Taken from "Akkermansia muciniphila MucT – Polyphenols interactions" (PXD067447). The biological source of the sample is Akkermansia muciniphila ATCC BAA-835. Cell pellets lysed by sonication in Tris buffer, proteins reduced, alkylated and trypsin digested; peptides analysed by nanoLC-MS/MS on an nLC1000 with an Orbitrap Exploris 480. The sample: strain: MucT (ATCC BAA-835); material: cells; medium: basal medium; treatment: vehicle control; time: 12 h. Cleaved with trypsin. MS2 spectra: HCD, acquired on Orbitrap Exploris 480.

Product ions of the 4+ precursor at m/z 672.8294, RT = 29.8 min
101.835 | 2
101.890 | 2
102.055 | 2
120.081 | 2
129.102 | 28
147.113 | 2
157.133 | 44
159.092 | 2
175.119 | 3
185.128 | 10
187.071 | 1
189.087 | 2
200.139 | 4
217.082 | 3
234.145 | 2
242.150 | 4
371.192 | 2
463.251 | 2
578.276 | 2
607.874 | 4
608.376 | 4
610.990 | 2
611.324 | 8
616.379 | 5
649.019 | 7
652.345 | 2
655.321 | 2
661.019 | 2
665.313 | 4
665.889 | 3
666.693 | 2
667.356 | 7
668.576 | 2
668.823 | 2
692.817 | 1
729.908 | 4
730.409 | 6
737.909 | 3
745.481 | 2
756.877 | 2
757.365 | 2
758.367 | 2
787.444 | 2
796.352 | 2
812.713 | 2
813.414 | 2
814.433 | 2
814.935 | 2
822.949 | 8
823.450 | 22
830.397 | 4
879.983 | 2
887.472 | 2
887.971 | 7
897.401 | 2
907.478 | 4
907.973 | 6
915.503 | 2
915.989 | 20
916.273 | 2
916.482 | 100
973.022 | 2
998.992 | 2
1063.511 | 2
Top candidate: AKSEFEEELLKTEKETMSDASASK, 0.90
Calculated monoisotopic mass: 2687.2848 Da; Error: +1.4 ppm; Backbone bonds with an ion: 12 of 23; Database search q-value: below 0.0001; Source protein: Sec-independent protein translocase protein TatA (tatA, B2UMD4); Protein positions: 48-71; Protein's organism: Akkermansia muciniphila; Precursor neutral mass: 2687.288 Da; Residues whose order the peaks leave open: A1-K2, S3-E4, F5-E6, E7-L9, L10-K11, T12-E15, A20-A22
Interpreted peaks:
101.835 | 2 <?>
101.890 | 2 <?>
102.055 | 2 <immonium E>
120.081 | 2 <immonium F>
129.102 | 28 <y1-H2O>
147.113 | 2 <y1>
157.133 | 44 <?>
159.092 | 2 <?>
175.119 | 3 <?>
185.128 | 10 <?>
187.071 | 1 <?>
189.087 | 2 <?>
200.139 | 4 <b2>
217.082 | 3 <?>
234.145 | 2 <y2>
242.150 | 4 <?>
371.192 | 2 <?>
463.251 | 2 <y5>
578.276 | 2 <y6>
607.874 | 4 <?>
608.376 | 4 <?>
610.990 | 2 <?>
611.324 | 8 <?>
616.379 | 5 <?>
649.019 | 7 <?>
652.345 | 2 <?>
655.321 | 2 <?>
661.019 | 2 <?>
665.313 | 4 <y7>
665.889 | 3 <?>
666.693 | 2 <?>
667.356 | 7 <?>
668.576 | 2 <p-NH3^4>
668.823 | 2 <p-NH3^4+i>
692.817 | 1 <y13^2>
729.908 | 4 <?>
730.409 | 6 <?>
737.909 | 3 <?>
745.481 | 2 <?>
756.877 | 2 <?>
757.365 | 2 <?>
758.367 | 2 <y20^3>
787.444 | 2 <?>
796.352 | 2 <y8>
812.713 | 2 <?>
813.414 | 2 <y15^2>
814.433 | 2 <?>
814.935 | 2 <?>
822.949 | 8 <?>
823.450 | 22 <?>
830.397 | 4 <y22^3>
879.983 | 2 <?>
887.472 | 2 <?>
887.971 | 7 <?>
897.401 | 2 <y9>
907.478 | 4 <?>
907.973 | 6 <?>
915.503 | 2 <?>
915.989 | 20 <?>
916.273 | 2 <?>
916.482 | 100 <?>
973.022 | 2 <?>
998.992 | 2 <y18^2>
1063.511 | 2 <?>